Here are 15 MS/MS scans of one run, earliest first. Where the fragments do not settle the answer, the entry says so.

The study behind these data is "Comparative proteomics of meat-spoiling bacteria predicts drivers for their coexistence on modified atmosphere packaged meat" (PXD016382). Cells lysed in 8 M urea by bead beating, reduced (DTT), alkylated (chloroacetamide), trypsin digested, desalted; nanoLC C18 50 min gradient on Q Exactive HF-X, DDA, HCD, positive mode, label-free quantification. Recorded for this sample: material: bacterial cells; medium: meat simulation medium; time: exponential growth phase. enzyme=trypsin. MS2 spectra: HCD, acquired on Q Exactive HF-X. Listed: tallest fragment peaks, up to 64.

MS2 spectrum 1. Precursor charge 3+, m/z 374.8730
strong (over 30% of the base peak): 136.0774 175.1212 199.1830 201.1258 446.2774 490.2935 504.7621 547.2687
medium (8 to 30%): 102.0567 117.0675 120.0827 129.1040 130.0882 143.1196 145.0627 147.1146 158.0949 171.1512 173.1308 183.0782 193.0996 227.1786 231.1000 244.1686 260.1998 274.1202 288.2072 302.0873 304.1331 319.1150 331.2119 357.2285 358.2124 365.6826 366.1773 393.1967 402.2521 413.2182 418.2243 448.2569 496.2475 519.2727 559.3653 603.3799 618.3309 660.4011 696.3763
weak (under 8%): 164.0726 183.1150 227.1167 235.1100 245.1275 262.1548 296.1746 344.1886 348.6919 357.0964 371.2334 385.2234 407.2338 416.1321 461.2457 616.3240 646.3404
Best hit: ISRFPQMSR with an M+1 precursor
Estimated confidence: 99%
Explained intensity: 26% | Measured neutral mass: 1121.597 Da (M+1 peak)
Annotation: [(175.1212, "y1+"), (262.1548, "y2+"), (393.1967, "y3+"), (461.2457, "y7++"), (504.7621, "y8++"), (201.1258, "b2+"), (357.2285, "b3+"), (158.0949, "y1-NH3+"), (245.1275, "y2-NH3+"), (496.2475, "y8-NH3++"), (183.1150, "b2-H2O+"), (173.1308, "a2+"), (120.0827, "imm F")]

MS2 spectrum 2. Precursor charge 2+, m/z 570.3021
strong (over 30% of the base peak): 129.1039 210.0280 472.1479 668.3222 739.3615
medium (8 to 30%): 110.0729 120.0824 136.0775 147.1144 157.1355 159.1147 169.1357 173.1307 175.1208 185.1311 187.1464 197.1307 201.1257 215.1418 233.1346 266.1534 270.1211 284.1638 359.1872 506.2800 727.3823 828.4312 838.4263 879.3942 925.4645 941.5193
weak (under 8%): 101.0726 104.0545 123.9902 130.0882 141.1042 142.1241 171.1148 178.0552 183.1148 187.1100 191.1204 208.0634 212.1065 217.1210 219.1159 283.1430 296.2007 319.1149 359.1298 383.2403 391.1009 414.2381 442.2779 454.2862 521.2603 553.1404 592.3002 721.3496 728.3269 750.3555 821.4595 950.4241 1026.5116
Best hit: LTSVAGAYW[Oxidation]R
Estimated confidence: 70%
Competing matches: none of these - 30%
Measured neutral mass: 1138.590 Da
Annotation: [(175.1208, "y1+"), (668.3222, "y5+"), (739.3615, "y6+"), (838.4263, "y7+"), (925.4645, "y8+"), (1026.5116, "y9+"), (215.1418, "b2+"), (359.1872, "y2-H2O+"), (197.1307, "b2-H2O+"), (284.1638, "b3-H2O+"), (187.1464, "a2+"), (136.0775, "imm Y")]

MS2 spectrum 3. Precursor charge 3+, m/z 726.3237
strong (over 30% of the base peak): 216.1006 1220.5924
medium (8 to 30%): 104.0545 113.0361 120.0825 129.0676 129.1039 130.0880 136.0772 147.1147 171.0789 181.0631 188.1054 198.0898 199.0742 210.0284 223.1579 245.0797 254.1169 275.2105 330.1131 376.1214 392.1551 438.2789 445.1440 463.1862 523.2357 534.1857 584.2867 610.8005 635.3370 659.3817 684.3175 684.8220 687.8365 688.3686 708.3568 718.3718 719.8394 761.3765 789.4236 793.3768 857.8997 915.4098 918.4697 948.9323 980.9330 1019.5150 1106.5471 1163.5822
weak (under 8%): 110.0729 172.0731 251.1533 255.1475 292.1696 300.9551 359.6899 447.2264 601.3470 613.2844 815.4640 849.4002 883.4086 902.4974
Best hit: TNMDEFAM[Oxidation]GGSTETSYYKK with an M+1 precursor
Estimated confidence: 99%
Explained intensity: 70% | Measured neutral mass: 2175.949 Da (M+1 peak)
Annotation: [(147.1147, "y1+"), (275.2105, "y2+"), (438.2789, "y3+"), (601.3470, "y4+"), (688.3686, "y5+"), (789.4236, "y6+"), (918.4697, "y7+"), (1019.5150, "y8+"), (1106.5471, "y9+"), (1163.5822, "y10+"), (1220.5924, "y11+"), (610.8005, "y11++"), (684.3175, "y12++"), (719.8394, "y13++"), (793.3768, "y14++"), (857.8997, "y15++"), (915.4098, "y16++"), (980.9330, "y17++"), (216.1006, "b2+"), (129.1039, "y1-H2O+"), (130.0880, "y1-NH3+"), (687.8365, "y13-CH4SO++"), (761.3765, "y14-CH4SO++"), (883.4086, "y16-CH4SO++"), (948.9323, "y17-CH4SO++"), (198.0898, "b2-H2O+"), (199.0742, "b2-NH3+"), (330.1131, "b3-NH3+"), (445.1440, "b4-NH3+"), (188.1054, "a2+"), (245.0797, "internal-DE"), (292.1696, "internal-YK"), (376.1214, "internal-MDE"), (463.1862, "internal-DEFA"), (104.0545, "imm M"), (120.0825, "imm F"), (136.0772, "imm Y"), (684.8220, "y12++ M+1")]

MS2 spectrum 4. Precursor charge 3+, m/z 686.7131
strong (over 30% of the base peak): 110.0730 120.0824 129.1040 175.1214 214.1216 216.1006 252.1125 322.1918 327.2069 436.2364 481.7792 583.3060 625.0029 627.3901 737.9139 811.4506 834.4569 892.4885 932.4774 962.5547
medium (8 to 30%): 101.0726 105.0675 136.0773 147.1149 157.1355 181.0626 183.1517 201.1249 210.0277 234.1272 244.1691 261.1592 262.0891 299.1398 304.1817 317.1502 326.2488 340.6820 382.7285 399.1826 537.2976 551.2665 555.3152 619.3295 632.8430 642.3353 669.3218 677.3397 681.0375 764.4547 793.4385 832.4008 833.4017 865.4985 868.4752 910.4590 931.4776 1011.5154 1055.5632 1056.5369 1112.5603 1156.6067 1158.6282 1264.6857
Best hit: ALHNFPISSQPTHPELIR with an M+1 precursor
Estimated confidence: 99%
Explained intensity: 61% | Measured neutral mass: 2057.117 Da (M+1 peak)
Annotation: [(175.1214, "y1+"), (627.3901, "y5+"), (764.4547, "y6+"), (382.7285, "y6++"), (865.4985, "y7+"), (962.5547, "y8+"), (481.7792, "y8++"), (1264.6857, "y11+"), (632.8430, "y11++"), (737.9139, "y13++"), (811.4506, "y14++"), (868.4752, "y15++"), (625.0029, "y16+++"), (322.1918, "b3+"), (436.2364, "b4+"), (583.3060, "b5+"), (340.6820, "b6++"), (793.4385, "b7+"), (537.2976, "y9-NH3++"), (304.1817, "b3-H2O+"), (157.1355, "a2+"), (555.3152, "a5+"), (201.1249, "internal-IS"), (216.1006, "internal-SQ"), (252.1125, "internal-HN"), (399.1826, "internal-HNF"), (101.0726, "imm Q"), (110.0730, "imm H"), (120.0824, "imm F")]

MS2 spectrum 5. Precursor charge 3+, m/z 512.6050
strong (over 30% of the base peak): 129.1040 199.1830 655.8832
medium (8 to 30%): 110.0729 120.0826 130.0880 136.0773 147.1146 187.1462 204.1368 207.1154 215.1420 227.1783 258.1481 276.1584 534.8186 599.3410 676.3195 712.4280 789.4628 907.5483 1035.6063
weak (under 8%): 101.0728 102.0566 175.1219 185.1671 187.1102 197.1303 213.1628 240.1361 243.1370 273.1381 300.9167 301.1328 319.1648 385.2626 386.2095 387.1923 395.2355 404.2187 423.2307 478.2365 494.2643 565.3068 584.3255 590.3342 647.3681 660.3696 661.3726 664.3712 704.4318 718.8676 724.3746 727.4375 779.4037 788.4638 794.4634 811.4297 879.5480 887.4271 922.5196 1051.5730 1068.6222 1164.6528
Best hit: VLSMDKT[Dehydrated]DVAAFEK
Estimated confidence: 35%
Competing matches: VLS[Dehydrated]MDKTDVAAFEK - 25%; VLSMD[Dehydrated]KTDVAAFEK - 25%; none of these - 15%
Measured neutral mass: 1534.793 Da
Annotation, assuming the first: [(147.1146, "y1+"), (276.1584, "y2+"), (423.2307, "y3+"), (494.2643, "y4+"), (565.3068, "y5+"), (664.3712, "y6+"), (779.4037, "y7+"), (718.8676, "y13++"), (213.1628, "b2+"), (129.1040, "y1-H2O+"), (130.0880, "y1-NH3+"), (258.1481, "y2-H2O+"), (185.1671, "a2+"), (102.0566, "imm E"), (120.0826, "imm F")]

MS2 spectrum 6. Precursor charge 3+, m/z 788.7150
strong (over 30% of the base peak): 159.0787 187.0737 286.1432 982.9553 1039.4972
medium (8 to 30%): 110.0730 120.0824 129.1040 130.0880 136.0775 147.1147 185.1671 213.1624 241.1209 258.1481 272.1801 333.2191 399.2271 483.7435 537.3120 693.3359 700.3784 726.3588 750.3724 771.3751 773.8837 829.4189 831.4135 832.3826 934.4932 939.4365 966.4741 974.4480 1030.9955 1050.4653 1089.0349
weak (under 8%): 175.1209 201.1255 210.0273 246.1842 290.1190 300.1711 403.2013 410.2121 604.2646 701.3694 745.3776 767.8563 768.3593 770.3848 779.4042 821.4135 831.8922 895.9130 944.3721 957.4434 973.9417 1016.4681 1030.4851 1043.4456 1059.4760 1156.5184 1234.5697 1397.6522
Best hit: DAVISSEDRNFYHEYGFSVK with an M+1 precursor
Estimated confidence: 99%
Explained intensity: 82% | Measured neutral mass: 2363.123 Da (M+1 peak)
Annotation: [(147.1147, "y1+"), (246.1842, "y2+"), (333.2191, "y3+"), (537.3120, "y5+"), (700.3784, "y6+"), (829.4189, "y7+"), (966.4741, "y8+"), (483.7435, "y8++"), (773.8837, "y12++"), (895.9130, "y14++"), (939.4365, "y15++"), (982.9553, "y16++"), (1039.4972, "y17++"), (693.3359, "y17+++"), (1089.0349, "y18++"), (726.3588, "y18+++"), (187.0737, "b2+"), (286.1432, "b3+"), (399.2271, "b4+"), (1397.6522, "b12+"), (767.8563, "b13++"), (832.3826, "b14++"), (1059.4760, "b18++"), (129.1040, "y1-H2O+"), (130.0880, "y1-NH3+"), (973.9417, "y16-H2O++"), (974.4480, "y16-NH3++"), (1030.4851, "y17-H2O++"), (1050.4653, "b18-H2O++"), (159.0787, "a2+"), (258.1481, "a3+"), (185.1671, "internal-VI-CO"), (201.1255, "internal-IS"), (213.1624, "internal-VI"), (110.0730, "imm H"), (120.0824, "imm F"), (136.0775, "imm Y"), (768.3593, "b13++ M+1"), (1030.9955, "y17-H2O++ M+1")]

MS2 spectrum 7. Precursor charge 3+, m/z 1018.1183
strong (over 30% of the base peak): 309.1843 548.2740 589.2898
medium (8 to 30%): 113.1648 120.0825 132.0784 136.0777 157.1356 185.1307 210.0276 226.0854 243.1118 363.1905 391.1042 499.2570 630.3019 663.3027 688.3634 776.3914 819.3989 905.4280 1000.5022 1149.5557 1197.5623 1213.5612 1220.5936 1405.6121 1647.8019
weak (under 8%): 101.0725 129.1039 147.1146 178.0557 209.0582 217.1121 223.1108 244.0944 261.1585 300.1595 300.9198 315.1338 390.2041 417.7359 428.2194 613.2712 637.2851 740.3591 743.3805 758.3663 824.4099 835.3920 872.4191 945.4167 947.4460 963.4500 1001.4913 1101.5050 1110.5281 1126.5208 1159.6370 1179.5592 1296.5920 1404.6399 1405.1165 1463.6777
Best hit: NQSSDYLHGVGDM[Oxidation]YDGVSYQMVPESEK with an M+1 precursor
Estimated confidence: 70%
Competing matches: NQSSDYLHGVGDMYDGVSYQM[Oxidation]VPESEK with an M+1 precursor - 30%
Measured neutral mass: 3051.333 Da (M+1 peak)
Annotation, assuming the first: [(147.1146, "y1+"), (363.1905, "y3+"), (589.2898, "y5+"), (688.3634, "y6+"), (819.3989, "y7+"), (947.4460, "y8+"), (1110.5281, "y9+"), (1197.5623, "y10+"), (1405.1165, "y25++"), (243.1118, "b2+"), (945.4167, "b8+"), (1101.5050, "b10+"), (637.2851, "b12++"), (129.1039, "y1-H2O+"), (1179.5592, "y10-H2O+"), (226.0854, "b2-NH3+"), (101.0725, "imm Q"), (136.0777, "imm Y"), (1405.6121, "y25++ M+1")]

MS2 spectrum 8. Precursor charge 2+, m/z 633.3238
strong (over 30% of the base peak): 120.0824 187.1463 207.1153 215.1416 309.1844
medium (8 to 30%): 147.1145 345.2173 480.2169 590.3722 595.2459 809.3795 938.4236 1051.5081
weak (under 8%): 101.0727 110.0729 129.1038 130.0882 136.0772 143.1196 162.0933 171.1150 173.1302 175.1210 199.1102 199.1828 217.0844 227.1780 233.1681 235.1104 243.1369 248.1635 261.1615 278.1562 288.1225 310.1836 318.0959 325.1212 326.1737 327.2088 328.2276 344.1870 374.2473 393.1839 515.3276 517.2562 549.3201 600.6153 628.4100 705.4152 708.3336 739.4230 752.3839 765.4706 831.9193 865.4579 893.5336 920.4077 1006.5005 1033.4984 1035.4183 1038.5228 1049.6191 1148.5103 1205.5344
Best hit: TLLETLN[Deamidated]SDMK
Estimated confidence: 99%
Explained intensity: 39% | Measured neutral mass: 1264.633 Da
Annotation: [(147.1145, "y1+"), (278.1562, "y2+"), (393.1839, "y3+"), (480.2169, "y4+"), (595.2459, "y5+"), (708.3336, "y6+"), (809.3795, "y7+"), (938.4236, "y8+"), (1051.5081, "y9+"), (215.1416, "b2+"), (328.2276, "b3+"), (129.1038, "y1-H2O+"), (130.0882, "y1-NH3+"), (920.4077, "y8-H2O+"), (1033.4984, "y9-H2O+"), (517.2562, "y9-H2O++"), (187.1463, "a2+"), (318.0959, "internal-N[Deamidated]SD"), (326.1737, "internal-LET-H2O"), (344.1870, "internal-LET")]

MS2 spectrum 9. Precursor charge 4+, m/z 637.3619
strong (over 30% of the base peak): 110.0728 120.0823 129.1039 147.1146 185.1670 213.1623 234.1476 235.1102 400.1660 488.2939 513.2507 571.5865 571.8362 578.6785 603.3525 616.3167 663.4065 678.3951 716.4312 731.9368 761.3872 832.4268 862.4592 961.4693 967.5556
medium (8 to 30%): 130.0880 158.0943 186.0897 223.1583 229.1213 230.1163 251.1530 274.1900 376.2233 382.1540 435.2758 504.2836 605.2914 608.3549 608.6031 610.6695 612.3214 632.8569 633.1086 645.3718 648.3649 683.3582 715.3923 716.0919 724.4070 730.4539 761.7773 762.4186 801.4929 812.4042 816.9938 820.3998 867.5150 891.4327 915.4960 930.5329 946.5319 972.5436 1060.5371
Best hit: DFHIVAETGIHARPATLLVQAASK with an M+1 precursor
Estimated confidence: 99%
Explained intensity: 74% | Measured neutral mass: 2545.418 Da (M+1 peak)
Annotation: [(147.1146, "y1+"), (234.1476, "y2+"), (376.2233, "y4+"), (504.2836, "y5+"), (603.3525, "y6+"), (663.4065, "y13++"), (731.9368, "y14++"), (488.2939, "y14+++"), (816.9938, "y16++"), (867.5150, "y17++"), (578.6785, "y17+++"), (967.5556, "y19++"), (645.3718, "y19+++"), (678.3951, "y20+++"), (716.0919, "y21+++"), (761.7773, "y22+++"), (571.5865, "y22++++"), (608.3549, "y23++++"), (400.1660, "b3+"), (513.2507, "b4+"), (612.3214, "b5+"), (683.3582, "b6+"), (812.4042, "b7+"), (915.4960, "b17++"), (610.6695, "b17+++"), (648.3649, "b18+++"), (129.1039, "y1-H2O+"), (130.0880, "y1-NH3+"), (382.1540, "b3-H2O+"), (235.1102, "a2+"), (632.8569, "parent-NH3++++"), (185.1670, "internal-IV-CO"), (213.1623, "internal-IV"), (223.1583, "internal-HI-CO"), (230.1163, "internal-AAS"), (251.1530, "internal-HI"), (110.0728, "imm H"), (120.0823, "imm F"), (571.8362, "y22++++ M+1"), (608.6031, "y23++++ M+1"), (633.1086, "parent-NH3++++ M+1"), (716.4312, "y21+++ M+1")]

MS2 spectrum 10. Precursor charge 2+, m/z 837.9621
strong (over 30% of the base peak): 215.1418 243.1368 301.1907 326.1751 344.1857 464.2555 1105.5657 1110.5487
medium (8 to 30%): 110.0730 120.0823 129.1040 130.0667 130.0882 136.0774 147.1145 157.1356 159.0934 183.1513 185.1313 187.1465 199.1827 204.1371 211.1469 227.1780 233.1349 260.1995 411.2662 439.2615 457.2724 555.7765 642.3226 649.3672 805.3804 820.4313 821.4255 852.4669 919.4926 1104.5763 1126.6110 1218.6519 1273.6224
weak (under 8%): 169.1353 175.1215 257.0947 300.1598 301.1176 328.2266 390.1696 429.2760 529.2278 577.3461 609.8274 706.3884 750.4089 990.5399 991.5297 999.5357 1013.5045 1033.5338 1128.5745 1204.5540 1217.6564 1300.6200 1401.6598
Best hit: IETLLN[Deamidated]AVNEIYPGK
Estimated confidence: 98%
Explained intensity: 59% | Measured neutral mass: 1673.910 Da
Annotation: [(147.1145, "y1+"), (204.1371, "y2+"), (301.1907, "y3+"), (464.2555, "y4+"), (577.3461, "y5+"), (706.3884, "y6+"), (820.4313, "y7+"), (919.4926, "y8+"), (990.5399, "y9+"), (1105.5657, "y10+"), (1218.6519, "y11+"), (609.8274, "y11++"), (243.1368, "b2+"), (344.1857, "b3+"), (457.2724, "b4+"), (129.1040, "y1-H2O+"), (130.0882, "y1-NH3+"), (326.1751, "b3-H2O+"), (439.2615, "b4-H2O+"), (215.1418, "a2+"), (429.2760, "a4+"), (199.1827, "internal-LL-CO"), (227.1780, "internal-LL"), (300.1598, "internal-LN[Deamidated]A"), (328.2266, "internal-TLL"), (136.0774, "imm Y")]

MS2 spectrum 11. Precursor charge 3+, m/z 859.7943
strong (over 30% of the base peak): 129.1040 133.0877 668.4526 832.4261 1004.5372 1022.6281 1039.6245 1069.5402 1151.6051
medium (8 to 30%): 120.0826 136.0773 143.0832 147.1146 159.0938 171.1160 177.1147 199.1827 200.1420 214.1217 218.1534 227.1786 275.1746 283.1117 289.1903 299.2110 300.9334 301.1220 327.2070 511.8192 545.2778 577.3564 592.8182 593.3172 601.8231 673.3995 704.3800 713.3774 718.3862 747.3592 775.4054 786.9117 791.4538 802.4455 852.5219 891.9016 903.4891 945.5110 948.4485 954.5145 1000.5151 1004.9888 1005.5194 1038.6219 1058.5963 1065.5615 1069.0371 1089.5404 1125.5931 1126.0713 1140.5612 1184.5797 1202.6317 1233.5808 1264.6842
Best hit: AAALLHDVYDDKLFTTEAEALAAK with an M+1 precursor
Estimated confidence: 99%
Explained intensity: 41% | Measured neutral mass: 2576.361 Da (M+1 peak)
Annotation: [(147.1146, "y1+"), (218.1534, "y2+"), (289.1903, "y3+"), (673.3995, "y7+"), (802.4455, "y8+"), (903.4891, "y9+"), (1004.5372, "y10+"), (1151.6051, "y11+"), (1264.6842, "y12+"), (1000.5151, "y18++"), (1069.0371, "y19++"), (1125.5931, "y20++"), (143.0832, "b2+"), (214.1217, "b3+"), (327.2070, "b4+"), (577.3564, "b6+"), (791.4538, "b8+"), (954.5145, "b9+"), (1069.5402, "b10+"), (1184.5797, "b11+"), (713.3774, "b13++"), (786.9117, "b14++"), (129.1040, "y1-H2O+"), (200.1420, "y2-H2O+"), (704.3800, "b13-H2O++"), (299.2110, "a4+"), (120.0826, "imm F"), (136.0773, "imm Y")]

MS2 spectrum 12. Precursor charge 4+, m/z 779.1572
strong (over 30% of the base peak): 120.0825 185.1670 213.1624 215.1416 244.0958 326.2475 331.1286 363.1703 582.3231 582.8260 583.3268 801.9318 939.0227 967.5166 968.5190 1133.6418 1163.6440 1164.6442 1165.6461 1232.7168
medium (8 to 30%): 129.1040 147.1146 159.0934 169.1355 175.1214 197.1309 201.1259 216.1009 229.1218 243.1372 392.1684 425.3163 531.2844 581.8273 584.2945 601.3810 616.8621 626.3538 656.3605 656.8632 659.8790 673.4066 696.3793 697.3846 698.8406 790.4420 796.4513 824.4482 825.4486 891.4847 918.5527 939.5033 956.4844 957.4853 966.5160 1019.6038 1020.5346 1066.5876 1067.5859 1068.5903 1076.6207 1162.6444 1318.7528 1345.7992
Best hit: IETLM[Oxidation]NHEIANNLPVSWLETDIESAKK with an M+2 precursor
Estimated confidence: 85%
Competing matches: none of these - 15%
Explained intensity: 10% | Measured neutral mass: 3112.600 Da (M+2 peak)
Annotation: [(147.1146, "y1+"), (790.4420, "y7+"), (891.4847, "y8+"), (1020.5346, "y9+"), (801.9318, "y14++"), (243.1372, "b2+"), (698.8406, "b12++"), (129.1040, "y1-H2O+"), (215.1416, "a2+"), (159.0934, "imm W")]

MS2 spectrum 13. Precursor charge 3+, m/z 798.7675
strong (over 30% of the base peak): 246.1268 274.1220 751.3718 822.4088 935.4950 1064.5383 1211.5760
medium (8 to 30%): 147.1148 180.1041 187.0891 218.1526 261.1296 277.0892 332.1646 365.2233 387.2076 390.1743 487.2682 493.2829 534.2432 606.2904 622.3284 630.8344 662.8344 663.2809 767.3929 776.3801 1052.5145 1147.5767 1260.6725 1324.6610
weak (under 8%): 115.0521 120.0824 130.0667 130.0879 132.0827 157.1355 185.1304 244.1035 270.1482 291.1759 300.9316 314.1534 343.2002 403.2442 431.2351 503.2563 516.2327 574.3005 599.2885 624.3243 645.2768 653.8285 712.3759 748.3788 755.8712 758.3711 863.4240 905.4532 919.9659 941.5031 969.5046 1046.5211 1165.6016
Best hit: IAGTLVITDEYYLGFIHPSQR with an M+1 precursor
Estimated confidence: 80%
Competing matches: none of these - 20%
Measured neutral mass: 2393.281 Da (M+1 peak)
Annotation: [(487.2682, "y4+"), (624.3243, "y5+"), (941.5031, "y8+"), (863.4240, "y14++"), (919.9659, "y15++"), (969.5046, "y16++"), (185.1304, "b2+"), (343.2002, "b4+"), (157.1355, "a2+"), (120.0824, "imm F")]

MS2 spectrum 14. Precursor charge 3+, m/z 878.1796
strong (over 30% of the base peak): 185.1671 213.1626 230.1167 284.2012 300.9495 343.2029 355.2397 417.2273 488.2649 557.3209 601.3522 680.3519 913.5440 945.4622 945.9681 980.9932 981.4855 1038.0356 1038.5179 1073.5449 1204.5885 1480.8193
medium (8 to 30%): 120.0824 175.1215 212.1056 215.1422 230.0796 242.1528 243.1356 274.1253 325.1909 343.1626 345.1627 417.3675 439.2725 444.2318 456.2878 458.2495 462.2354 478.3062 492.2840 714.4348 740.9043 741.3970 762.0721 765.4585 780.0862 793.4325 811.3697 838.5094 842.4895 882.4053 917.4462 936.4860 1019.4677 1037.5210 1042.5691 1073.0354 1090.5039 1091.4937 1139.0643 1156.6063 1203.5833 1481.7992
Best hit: TQLLPLATIVTPNLNEAQILANQR with an M+1 precursor
Estimated confidence: 95%
Explained intensity: 31% | Measured neutral mass: 2631.517 Da (M+1 peak)
Annotation: [(175.1215, "y1+"), (417.2273, "y3+"), (488.2649, "y4+"), (601.3522, "y5+"), (714.4348, "y6+"), (842.4895, "y7+"), (913.5440, "y8+"), (1042.5691, "y9+"), (1156.6063, "y10+"), (1480.8193, "y13+"), (740.9043, "y13++"), (230.1167, "b2+"), (343.2029, "b3+"), (456.2878, "b4+"), (838.5094, "b8+"), (212.1056, "b2-H2O+"), (325.1909, "b3-H2O+"), (355.2397, "internal-QLL")]

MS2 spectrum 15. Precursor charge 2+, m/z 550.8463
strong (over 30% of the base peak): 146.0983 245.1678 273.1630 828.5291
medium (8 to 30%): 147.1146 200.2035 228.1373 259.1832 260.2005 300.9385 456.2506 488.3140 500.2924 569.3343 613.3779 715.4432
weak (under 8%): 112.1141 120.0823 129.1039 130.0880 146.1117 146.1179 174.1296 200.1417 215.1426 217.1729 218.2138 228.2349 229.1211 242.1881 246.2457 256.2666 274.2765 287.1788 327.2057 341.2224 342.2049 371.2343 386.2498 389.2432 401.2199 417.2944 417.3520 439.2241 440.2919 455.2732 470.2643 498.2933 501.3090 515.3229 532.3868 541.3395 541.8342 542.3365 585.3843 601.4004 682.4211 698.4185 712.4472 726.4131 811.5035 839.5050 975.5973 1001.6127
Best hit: [Delta:H(2)C(2)]-VFINIVEIK
Estimated confidence: 80%
Competing matches: none of these - 20%
Measured neutral mass: 1099.678 Da
Annotation: [(147.1146, "y1+"), (260.2005, "y2+"), (389.2432, "y3+"), (488.3140, "y4+"), (601.4004, "y5+"), (715.4432, "y6+"), (828.5291, "y7+"), (975.5973, "y8+"), (273.1630, "b2+"), (386.2498, "b3+"), (500.2924, "b4+"), (613.3779, "b5+"), (712.4472, "b6+"), (129.1039, "y1-H2O+"), (130.0880, "y1-NH3+"), (242.1881, "y2-H2O+"), (371.2343, "y3-H2O+"), (698.4185, "y6-NH3+"), (811.5035, "y7-NH3+"), (245.1678, "a2+"), (585.3843, "a5+"), (542.3365, "parent-NH3++"), (200.1417, "internal-IN-CO"), (228.1373, "internal-IN"), (229.1211, "internal-VE"), (327.2057, "internal-NIV"), (341.2224, "internal-INI"), (342.2049, "internal-IVE"), (440.2919, "internal-INIV"), (456.2506, "internal-NIVE"), (120.0823, "imm F")]